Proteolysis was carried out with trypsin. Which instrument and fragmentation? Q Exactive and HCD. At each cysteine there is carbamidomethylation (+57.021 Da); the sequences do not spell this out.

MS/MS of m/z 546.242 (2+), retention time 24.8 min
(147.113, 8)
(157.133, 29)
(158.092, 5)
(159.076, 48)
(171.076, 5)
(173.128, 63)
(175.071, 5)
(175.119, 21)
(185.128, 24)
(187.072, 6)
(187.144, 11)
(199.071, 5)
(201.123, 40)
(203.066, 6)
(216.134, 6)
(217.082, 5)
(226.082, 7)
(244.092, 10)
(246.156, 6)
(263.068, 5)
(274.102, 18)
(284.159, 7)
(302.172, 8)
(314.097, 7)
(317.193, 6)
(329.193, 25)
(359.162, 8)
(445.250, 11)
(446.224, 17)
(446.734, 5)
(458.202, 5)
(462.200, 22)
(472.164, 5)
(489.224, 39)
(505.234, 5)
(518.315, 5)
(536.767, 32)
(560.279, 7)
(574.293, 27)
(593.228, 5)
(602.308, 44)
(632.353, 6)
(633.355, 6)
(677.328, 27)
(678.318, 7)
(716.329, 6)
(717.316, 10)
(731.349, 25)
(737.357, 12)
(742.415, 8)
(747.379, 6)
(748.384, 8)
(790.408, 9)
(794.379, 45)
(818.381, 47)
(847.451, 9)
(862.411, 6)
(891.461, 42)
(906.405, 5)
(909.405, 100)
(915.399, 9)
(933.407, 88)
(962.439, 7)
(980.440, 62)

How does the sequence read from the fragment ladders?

The precursor at m/z 546.242 with charge 2+ has a neutral mass of 1090.469 Da.

y series from the C-terminal end, starting value H2O + H+ (19.018):
y1 175.119: +156.101 = R
y3 329.193: +154.074 = tentatively G + P, order unknown
y4 489.224: +160.031 = C(+57.02)
y5 602.308: +113.084 = L/I
y6 731.349: +129.041 = E
y7 818.381: +87.032 = S
y8 933.407: +115.026 = D
End of the y ladder to MH+: 158.07 = tentatively A + S, or G + T, order unknown

b series, read from the N-terminus, beginning at a proton (1.007):
b2 159.076: +158.069 = tentatively A + S, or G + T, order unknown
b3 274.102: +115.026 = D

So far the sequence reads (158.069 Da)DSELC(154.074 Da)R, with masses in place of the unread parts. L is written for L/I.

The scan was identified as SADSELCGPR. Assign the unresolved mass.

SA accounts for the 158.069 gap (calc. 158.069).
GP accounts for the 154.074 gap (calc. 154.074).
Calculated mass 1090.471 Da; observed 1090.469 Da.

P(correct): 99%
Peak assignments:
158.09,y1-NH3
159.08,b2
175.12,y1
274.10,b3
329.19,y3
458.20,y8-H2O^2+
472.16,b5-H2O
489.22,y4
602.31,y5
731.35,y6
818.38,y7
915.40,y8-H2O
933.41,y8